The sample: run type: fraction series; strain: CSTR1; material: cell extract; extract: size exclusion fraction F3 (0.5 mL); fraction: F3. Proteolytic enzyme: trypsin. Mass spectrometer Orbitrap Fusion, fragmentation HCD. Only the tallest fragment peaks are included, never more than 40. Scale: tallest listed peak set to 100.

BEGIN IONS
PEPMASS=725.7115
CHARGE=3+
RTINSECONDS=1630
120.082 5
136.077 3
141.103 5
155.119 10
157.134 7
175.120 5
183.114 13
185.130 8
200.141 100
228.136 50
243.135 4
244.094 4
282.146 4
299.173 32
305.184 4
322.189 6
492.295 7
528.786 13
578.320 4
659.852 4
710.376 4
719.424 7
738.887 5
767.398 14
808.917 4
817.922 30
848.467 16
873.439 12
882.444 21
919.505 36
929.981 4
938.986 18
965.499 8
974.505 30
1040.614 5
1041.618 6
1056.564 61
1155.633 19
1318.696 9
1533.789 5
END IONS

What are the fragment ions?
imm F (120.082), imm Y (136.077), internal IA-CO (157.134), y1 (175.120), internal IA (185.130), a2 (200.141), b2 (228.136), internal LE (243.135), internal EN (244.094), b3-NH3 (282.146), b3 (299.173), y2 (322.189), y4 (492.295), y9 2+ (528.786), y10 2+ (578.320), y11 2+ (659.852), y12 2+ (710.376), y6 (719.424), y13 2+ (738.887), y14 2+ (767.398), y15-H2O 2+ (808.917), y15 2+ (817.922), y7 (848.467), y16-H2O 2+ (873.439), y16 2+ (882.444), y8 (919.505), y17-H2O 2+ (929.981), y17 2+ (938.986), y18-H2O 2+ (965.499), y18 2+ (974.505), y9 (1056.564), y10 (1155.633), y11 (1318.696), y14 (1533.789)

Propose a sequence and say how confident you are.
- NIALETGGTYVHAENIAVFR (prob. 0.99)

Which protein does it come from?
VWFA domain-containing protein (KsCSTR_03400, Q1PXY1, Kuenenia stuttgartiensis), residues 475 to 494 (not unique: other genes encoding it, 1).

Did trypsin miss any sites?
None present.

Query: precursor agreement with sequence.
We calculate m/z 725.7113, so the error is +0.3 ppm.

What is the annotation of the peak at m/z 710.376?
The peak at m/z 710.376 is the ion y12 2+, which here means the last 12 residues (TYVHAENIAVFR), charge 2+.